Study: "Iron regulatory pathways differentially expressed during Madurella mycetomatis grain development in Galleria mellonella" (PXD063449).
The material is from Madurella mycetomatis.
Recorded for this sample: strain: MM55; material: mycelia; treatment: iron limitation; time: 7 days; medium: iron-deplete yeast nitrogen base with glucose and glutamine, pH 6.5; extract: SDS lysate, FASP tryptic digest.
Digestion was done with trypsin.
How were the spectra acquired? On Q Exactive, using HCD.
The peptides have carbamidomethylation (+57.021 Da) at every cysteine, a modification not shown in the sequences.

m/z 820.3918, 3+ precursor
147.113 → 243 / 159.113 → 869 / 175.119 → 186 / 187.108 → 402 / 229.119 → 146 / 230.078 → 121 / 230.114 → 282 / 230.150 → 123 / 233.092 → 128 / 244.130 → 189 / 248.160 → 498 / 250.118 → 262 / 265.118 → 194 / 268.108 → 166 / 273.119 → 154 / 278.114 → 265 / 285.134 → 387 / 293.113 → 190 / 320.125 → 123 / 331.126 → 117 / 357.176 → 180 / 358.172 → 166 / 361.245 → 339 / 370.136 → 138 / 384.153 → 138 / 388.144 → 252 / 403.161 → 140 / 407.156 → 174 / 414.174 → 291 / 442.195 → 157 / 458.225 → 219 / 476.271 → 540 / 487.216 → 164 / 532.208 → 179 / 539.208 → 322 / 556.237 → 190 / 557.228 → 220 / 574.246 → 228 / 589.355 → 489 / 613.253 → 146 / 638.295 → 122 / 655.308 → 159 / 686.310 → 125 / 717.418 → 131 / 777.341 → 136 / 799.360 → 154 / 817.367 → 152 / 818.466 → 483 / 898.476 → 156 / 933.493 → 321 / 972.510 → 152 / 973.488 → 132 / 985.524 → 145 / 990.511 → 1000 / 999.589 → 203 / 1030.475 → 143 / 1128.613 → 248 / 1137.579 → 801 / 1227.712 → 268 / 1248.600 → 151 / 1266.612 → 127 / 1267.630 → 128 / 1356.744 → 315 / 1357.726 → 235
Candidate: SVGTNDVSGVNYEFGDTQLDLTK (prob. 99%)
Mods: none
Elemental formula: C105H163N27O41
Calculated monoisotopic mass: 2458.1500 Da
Explained intensity: 69%
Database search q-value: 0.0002
Species: Madurella mycetomatis
Neutral mass: 2458.154 Da
Residues whose order the peaks leave open: S1-V2, T4-D6, V7-G9, V10-N11
Assignments:
147.113	y1
248.160	y2
361.245	y3
476.271	y4
589.355	y5
717.418	y6
818.466	y7
933.493	y8
990.511	y9
1137.579	y10
1266.612	y11
187.108	b2
244.130	b3
574.246	b6
817.367	b9
1030.475	b11
230.150	y2-H2O
973.488	y9-NH3
1248.600	y11-H2O
442.195	b5-NH3
556.237	b6-H2O
655.308	b7-H2O
799.360	b9-H2O
159.113	a2
229.119	internal-LD
230.078	internal-ND
230.114	internal-TQ
250.118	internal-NY-CO
265.118	internal-YE-CO
273.119	internal-GTN
278.114	internal-NY
293.113	internal-YE
320.125	internal-FGD
331.126	internal-TND
357.176	internal-QLD
358.172	internal-SGVN
388.144	internal-GTND
407.156	internal-NYE
458.225	internal-DTQL